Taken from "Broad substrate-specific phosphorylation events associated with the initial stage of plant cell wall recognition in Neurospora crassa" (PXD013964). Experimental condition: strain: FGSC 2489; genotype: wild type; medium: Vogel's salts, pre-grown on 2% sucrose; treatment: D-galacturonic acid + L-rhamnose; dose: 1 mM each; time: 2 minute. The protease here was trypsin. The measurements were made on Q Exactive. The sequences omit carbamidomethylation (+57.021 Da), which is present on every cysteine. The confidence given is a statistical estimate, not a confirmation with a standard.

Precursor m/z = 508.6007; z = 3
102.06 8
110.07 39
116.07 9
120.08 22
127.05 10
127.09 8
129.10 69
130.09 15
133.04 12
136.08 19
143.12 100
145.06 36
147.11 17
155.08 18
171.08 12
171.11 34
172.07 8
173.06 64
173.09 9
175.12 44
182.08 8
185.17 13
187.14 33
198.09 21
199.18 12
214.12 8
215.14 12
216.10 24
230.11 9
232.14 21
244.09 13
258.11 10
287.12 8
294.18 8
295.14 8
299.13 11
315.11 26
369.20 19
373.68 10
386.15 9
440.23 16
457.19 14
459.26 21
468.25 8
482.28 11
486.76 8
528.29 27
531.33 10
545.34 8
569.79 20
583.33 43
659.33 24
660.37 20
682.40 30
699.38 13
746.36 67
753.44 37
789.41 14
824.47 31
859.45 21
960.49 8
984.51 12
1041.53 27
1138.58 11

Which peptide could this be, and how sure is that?
1. AVSGAPGCAAVTLHGR (90%)

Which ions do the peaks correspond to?
* 175.12 = y_1
* 232.14 = y_2
* 369.20 = y_3
* 482.28 = y_4
* 583.33 = y_5
* 682.40 = y_6
* 753.44 = y_7
* 824.47 = y_8
* 984.51 = y_9
* 1041.53 = y_10
* 1138.58 = y_11
* 569.79 = y_11^2+
* 171.11 = b_2
* 143.12 = a_2
* 198.09 = int. SGA-18
* 216.10 = int. SGA
* 315.11 = int. PGC
* 386.15 = int. APGC
* 457.19 = int. PGCAA
* 110.07 = imm(H)
* 133.04 = imm(C(cam))

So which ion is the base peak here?
The annotation at m/z 143.12 is a_2, which stands for the first 2 residues (AV), charge 1+, minus CO.